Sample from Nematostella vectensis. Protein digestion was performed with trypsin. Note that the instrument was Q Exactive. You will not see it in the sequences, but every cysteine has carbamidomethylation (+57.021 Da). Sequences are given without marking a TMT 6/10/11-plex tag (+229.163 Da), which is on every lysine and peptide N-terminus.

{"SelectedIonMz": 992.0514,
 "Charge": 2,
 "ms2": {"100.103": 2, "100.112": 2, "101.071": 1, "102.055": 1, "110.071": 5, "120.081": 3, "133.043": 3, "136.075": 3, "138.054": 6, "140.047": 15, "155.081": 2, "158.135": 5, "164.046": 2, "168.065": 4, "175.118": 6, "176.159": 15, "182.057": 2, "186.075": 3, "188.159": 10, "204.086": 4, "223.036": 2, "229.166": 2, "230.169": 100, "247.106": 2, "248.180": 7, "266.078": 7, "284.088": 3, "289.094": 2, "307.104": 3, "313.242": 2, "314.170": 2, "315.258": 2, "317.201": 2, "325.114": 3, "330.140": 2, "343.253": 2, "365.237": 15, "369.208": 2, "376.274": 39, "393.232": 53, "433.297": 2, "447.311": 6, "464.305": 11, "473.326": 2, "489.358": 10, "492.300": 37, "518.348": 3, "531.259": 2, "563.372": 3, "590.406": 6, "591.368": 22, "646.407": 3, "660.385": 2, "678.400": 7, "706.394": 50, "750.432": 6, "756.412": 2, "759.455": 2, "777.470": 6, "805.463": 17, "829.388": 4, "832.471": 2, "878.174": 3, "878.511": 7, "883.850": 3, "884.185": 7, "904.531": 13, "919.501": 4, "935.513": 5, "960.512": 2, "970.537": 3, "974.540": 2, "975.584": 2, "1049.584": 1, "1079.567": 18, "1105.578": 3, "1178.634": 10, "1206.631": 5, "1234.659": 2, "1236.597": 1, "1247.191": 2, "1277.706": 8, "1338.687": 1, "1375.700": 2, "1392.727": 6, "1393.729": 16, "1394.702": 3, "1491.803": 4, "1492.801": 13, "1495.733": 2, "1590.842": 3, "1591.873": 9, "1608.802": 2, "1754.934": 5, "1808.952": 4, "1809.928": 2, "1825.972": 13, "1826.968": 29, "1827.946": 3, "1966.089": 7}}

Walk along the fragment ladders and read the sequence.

With a charge of 2+, the precursor at m/z 992.0514 amounts to 1982.088 Da as a neutral molecule.

From a start of water plus a proton (19.018), the y ions read from the C-terminal end:
y1 376.274: +357.256 = K(+229.16)
y2 447.311: +71.037 = A
y3 518.348: +71.037 = A
y4 646.407: +128.059 = Q
y 832.471: +186.064 = a mass that would fit W, or A + D, or E + G
y 919.501: +87.030 = S
y 1105.578: +186.077 = W
y 1206.631: +101.053 = T
y 1392.727: +186.096 = a mass that would fit W, or S + V
y 1491.803: +99.076 = V
Delta (MH+ - last y): 491.29 = a mass that would fit V + Y, after taking off the terminal +229.16

Reading from the N-terminal end, the b series starts at a proton (1.007):
b1 393.232: +392.225 = Y with the terminal +229.16
b2 492.300: +99.068 = V
b3 591.368: +99.068 = V
b4 678.400: +87.032 = S
b5 777.470: +99.070 = V
b6 878.511: +101.041 = T

Sequence with mass gaps: YVVSVTWS[gap 186.064]QAAK.

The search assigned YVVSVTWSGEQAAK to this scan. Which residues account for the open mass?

Gap 186.064 -> GE (186.064)
The peptide's calculated mass is 1982.088 Da.

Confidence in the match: 0.99
What each peak is: 230.169 [intact tag], 393.232 [b1], 376.274 [y1], 492.300 [b2], 591.368 [b3], 365.237 [a1], 464.305 [a2], 878.511 [b6], 678.400 [b4], 1392.727 [y11], 447.311 [y2], 777.470 [b5], 1206.631 [y9], 919.501 [y7], 1491.803 [y12], 136.075 [immonium Y], 1105.578 [y8], 518.348 [y3], 563.372 [a3], 646.407 [y4], 759.455 [b5-H2O], 832.471 [y6], 1375.700 [y11-NH3], 660.385 [b4-H2O], 102.055 [immonium E], 101.071 [immonium Q]